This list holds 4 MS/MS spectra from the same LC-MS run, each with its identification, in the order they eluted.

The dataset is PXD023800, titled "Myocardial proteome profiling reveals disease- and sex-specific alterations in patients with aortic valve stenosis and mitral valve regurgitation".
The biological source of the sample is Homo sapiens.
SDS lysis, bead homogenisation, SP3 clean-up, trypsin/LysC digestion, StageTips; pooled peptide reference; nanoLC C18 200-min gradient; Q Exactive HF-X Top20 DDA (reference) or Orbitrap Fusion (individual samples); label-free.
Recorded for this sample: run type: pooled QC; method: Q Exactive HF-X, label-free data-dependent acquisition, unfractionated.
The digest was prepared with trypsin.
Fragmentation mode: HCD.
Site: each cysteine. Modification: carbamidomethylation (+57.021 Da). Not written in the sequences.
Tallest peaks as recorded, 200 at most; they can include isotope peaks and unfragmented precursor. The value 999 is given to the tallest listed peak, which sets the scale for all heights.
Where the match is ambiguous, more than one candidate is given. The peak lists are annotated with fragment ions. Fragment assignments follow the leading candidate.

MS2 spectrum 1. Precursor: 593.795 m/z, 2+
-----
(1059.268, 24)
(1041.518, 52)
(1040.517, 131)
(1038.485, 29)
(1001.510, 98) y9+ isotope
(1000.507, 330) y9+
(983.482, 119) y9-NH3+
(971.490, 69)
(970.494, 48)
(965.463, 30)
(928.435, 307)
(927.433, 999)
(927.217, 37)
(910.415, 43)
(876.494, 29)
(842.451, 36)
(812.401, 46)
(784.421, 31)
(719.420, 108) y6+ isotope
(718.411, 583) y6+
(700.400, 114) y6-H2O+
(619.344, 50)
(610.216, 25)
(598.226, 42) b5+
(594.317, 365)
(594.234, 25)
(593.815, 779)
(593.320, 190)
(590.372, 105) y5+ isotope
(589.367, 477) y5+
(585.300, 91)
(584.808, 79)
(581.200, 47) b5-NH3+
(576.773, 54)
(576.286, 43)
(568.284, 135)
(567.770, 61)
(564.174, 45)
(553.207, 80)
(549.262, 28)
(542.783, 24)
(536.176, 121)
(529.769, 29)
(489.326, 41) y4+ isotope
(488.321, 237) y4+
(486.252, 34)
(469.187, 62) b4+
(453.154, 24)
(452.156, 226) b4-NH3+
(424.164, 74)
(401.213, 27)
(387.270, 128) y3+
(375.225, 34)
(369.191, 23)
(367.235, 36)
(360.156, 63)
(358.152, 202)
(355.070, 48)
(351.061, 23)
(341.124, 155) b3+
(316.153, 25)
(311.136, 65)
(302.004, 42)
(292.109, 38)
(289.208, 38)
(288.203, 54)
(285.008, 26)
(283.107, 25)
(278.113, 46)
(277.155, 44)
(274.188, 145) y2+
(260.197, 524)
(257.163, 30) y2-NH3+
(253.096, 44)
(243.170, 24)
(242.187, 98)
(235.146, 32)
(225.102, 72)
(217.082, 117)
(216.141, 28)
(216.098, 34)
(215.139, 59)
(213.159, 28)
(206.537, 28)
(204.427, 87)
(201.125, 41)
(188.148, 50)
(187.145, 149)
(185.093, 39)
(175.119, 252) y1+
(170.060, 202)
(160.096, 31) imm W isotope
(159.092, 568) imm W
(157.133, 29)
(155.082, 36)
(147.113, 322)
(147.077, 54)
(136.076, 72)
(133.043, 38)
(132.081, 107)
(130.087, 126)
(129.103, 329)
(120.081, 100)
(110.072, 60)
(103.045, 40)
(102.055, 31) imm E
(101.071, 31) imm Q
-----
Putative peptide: WD[Dehydrated]GQETTLVR
Est. probability: 85%
Other contenders: something unlisted [15%]
Explained intensity: 33%; Bonds covered: 8 of 9; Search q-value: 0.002; Observed mass: 1185.575 Da

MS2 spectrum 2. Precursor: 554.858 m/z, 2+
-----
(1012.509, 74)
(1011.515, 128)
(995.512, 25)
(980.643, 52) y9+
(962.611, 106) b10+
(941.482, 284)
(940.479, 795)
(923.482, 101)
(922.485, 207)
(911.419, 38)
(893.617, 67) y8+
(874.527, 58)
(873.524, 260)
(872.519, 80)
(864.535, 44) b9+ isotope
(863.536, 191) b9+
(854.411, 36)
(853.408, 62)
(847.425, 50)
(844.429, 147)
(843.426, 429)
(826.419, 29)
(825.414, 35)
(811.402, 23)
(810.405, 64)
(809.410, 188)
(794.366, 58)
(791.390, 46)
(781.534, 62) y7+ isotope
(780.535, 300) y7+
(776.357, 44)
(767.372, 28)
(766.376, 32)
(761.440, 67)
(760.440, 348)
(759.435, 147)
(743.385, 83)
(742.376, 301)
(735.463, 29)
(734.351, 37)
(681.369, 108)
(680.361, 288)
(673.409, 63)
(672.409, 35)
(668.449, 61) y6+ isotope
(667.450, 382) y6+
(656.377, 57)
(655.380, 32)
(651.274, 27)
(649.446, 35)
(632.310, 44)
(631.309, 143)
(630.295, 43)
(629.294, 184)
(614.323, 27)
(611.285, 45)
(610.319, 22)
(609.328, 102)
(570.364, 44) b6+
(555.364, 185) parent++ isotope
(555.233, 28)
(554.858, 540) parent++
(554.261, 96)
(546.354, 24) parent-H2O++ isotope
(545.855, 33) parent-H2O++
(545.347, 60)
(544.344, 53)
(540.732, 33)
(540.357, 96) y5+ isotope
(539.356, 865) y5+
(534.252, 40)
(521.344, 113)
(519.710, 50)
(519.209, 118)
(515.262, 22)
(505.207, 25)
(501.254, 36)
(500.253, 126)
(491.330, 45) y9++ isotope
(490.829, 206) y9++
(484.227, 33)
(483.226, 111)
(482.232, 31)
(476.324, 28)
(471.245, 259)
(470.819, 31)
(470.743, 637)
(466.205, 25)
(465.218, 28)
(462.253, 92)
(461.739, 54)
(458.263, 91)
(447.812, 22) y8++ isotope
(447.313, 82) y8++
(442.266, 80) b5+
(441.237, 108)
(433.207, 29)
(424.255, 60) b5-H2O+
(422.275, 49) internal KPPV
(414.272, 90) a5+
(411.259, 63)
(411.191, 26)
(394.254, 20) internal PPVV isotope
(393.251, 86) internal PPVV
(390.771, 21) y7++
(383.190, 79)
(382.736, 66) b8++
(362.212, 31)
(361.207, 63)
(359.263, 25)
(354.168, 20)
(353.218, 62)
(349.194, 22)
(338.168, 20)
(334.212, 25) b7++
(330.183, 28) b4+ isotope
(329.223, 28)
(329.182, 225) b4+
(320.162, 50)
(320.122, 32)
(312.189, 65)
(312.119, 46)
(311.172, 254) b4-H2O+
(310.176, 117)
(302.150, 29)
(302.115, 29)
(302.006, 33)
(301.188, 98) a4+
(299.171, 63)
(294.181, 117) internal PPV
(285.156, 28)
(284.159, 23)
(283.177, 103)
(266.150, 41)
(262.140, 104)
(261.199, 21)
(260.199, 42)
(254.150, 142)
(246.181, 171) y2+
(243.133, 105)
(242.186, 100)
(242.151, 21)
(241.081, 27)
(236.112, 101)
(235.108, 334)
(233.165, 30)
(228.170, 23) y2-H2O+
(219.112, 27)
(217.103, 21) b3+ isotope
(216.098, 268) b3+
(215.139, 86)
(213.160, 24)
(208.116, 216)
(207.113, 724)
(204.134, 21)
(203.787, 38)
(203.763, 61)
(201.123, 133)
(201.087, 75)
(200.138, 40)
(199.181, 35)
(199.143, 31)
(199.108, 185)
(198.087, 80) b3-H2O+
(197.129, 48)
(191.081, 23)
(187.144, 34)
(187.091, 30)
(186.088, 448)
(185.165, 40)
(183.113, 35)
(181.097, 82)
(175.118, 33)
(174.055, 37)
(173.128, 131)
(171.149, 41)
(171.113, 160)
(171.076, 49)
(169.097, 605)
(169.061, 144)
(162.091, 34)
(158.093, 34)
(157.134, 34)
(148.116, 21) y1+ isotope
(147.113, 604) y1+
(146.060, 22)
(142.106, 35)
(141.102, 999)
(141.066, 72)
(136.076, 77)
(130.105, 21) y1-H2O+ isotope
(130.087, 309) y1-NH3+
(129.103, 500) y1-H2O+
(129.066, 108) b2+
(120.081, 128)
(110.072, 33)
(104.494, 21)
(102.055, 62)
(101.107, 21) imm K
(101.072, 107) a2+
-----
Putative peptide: GASLLKPPVVK
Est. probability: 99%
Explained intensity: 31%; Bonds covered: 9 of 10; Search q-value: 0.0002; Observed mass: 1107.701 Da; Specificity: one end was not made by the enzyme

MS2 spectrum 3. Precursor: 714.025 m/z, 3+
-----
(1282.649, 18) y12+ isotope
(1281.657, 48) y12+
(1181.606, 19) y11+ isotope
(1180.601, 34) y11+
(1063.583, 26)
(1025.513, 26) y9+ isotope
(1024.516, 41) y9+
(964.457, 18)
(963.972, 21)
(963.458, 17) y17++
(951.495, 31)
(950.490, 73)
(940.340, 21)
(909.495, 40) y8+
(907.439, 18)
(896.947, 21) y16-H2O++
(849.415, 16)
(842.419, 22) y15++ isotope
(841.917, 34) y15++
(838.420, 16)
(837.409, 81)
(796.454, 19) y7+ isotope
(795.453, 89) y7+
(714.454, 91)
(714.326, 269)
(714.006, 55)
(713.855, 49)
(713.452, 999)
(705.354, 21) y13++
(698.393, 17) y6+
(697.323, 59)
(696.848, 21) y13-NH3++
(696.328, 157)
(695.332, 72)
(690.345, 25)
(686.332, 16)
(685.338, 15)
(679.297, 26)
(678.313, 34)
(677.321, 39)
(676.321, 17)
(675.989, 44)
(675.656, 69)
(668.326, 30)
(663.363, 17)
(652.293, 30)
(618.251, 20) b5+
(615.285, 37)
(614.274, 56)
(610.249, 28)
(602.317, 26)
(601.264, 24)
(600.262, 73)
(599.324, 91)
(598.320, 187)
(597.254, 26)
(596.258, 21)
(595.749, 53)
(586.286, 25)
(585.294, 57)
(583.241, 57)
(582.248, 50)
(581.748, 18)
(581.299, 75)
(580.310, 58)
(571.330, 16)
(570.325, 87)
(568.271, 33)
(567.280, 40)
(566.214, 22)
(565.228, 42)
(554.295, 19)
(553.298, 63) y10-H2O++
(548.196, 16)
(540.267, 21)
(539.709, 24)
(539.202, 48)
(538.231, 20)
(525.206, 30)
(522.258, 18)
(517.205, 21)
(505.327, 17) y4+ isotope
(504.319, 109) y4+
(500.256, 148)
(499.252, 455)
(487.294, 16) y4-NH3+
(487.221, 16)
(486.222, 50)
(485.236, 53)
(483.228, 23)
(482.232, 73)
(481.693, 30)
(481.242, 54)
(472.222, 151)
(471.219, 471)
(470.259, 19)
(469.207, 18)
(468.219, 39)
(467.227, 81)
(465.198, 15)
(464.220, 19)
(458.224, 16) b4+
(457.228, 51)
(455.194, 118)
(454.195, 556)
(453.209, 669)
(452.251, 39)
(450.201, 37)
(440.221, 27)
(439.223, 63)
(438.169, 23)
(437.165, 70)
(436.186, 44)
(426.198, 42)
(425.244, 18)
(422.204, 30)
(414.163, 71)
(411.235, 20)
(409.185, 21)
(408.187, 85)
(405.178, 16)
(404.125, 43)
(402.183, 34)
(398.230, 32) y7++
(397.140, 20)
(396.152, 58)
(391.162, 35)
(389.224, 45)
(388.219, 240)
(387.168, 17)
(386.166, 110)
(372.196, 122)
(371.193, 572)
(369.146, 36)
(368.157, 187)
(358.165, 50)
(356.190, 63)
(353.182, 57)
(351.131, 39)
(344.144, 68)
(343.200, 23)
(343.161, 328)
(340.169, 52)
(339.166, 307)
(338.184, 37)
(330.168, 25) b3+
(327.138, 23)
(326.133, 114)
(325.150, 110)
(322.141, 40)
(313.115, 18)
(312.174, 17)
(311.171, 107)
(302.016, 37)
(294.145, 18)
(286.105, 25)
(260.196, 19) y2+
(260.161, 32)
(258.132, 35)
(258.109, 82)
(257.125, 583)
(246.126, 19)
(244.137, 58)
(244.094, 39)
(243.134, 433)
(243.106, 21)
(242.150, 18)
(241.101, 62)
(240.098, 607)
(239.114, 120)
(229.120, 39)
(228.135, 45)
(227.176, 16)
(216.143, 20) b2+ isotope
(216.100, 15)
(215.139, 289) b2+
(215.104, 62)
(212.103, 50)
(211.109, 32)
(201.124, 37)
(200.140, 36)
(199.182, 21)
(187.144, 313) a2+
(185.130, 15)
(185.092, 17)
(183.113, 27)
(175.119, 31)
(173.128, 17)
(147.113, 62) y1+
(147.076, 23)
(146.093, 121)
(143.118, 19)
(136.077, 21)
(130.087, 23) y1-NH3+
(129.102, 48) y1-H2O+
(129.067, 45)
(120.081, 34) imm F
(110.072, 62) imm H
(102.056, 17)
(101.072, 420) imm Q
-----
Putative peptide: TLDQCIQTGVDNPGHPFIK
Est. probability: 90%
Explained intensity: 13%; Bonds covered: 14 of 18; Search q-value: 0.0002; Observed mass: 2139.053 Da; Specificity: one end was not made by the enzyme

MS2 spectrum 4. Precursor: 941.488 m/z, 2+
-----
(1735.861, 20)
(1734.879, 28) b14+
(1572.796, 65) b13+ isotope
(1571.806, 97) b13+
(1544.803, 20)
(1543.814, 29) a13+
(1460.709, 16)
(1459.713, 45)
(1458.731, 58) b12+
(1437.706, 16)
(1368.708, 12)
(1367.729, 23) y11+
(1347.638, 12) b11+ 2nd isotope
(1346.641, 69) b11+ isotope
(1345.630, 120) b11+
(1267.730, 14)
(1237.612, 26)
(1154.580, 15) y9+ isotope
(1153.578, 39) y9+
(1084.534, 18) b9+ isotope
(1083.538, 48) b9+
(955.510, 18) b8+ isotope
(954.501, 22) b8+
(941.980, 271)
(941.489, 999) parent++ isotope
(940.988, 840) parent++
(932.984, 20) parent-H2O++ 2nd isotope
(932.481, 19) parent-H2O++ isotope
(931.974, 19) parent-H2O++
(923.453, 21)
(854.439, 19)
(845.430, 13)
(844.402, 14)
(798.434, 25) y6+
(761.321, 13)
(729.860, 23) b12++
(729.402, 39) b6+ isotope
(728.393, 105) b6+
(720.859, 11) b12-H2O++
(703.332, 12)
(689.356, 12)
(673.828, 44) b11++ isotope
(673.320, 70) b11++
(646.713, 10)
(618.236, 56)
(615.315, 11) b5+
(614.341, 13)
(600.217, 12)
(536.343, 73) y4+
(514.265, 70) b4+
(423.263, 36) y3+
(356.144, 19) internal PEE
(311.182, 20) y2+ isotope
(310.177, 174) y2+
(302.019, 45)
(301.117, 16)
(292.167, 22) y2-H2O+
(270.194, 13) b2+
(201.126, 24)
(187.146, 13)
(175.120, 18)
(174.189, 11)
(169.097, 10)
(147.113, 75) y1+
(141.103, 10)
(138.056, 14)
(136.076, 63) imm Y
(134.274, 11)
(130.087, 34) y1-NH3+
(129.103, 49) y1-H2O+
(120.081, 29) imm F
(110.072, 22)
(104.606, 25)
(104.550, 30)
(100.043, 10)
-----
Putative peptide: LREDTLPEEFDLLYK as its M+1 isotope
Est. probability: 99%
Explained intensity: 80%; Bonds covered: 10 of 14; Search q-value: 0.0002; Observed mass: 1880.961 Da (M+1 peak)